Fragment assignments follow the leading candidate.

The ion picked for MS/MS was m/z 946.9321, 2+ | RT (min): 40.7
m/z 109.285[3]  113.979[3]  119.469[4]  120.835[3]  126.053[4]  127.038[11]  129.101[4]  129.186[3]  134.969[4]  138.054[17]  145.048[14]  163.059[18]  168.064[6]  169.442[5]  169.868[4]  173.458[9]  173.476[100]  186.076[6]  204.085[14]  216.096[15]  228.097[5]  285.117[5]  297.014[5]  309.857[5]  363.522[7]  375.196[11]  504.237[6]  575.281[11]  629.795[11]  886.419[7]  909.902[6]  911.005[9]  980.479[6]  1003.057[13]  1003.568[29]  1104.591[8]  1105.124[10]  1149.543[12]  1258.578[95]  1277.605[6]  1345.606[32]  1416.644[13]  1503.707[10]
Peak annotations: 216.096 -> b2, 285.117 -> b3-H2O, 375.196 -> y3, 504.237 -> y4, 575.281 -> y5, 629.795 -> y11++, 1258.578 -> y11, 1345.606 -> y12, 1416.644 -> y13
Ranking:
1) TNSSSASPSEEQLAEAER (0.90)
Modified residues: none | Molecular formula: C74H121N23O35 | Monoisotopic mass: 1891.8395 Da | Share of listed intensity explained: 35% | Cleavages seen: 7 of 17 | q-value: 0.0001 | Neutral mass: 1891.850 Da

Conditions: Organism of origin: Labeo rohita. Sample conditions: material: intestine tissue; treatment: vehicle (PBS injection); time: 48 hours post infection. The protease used was trypsin. Precursors were fragmented using HCD; instrument: Orbitrap Fusion.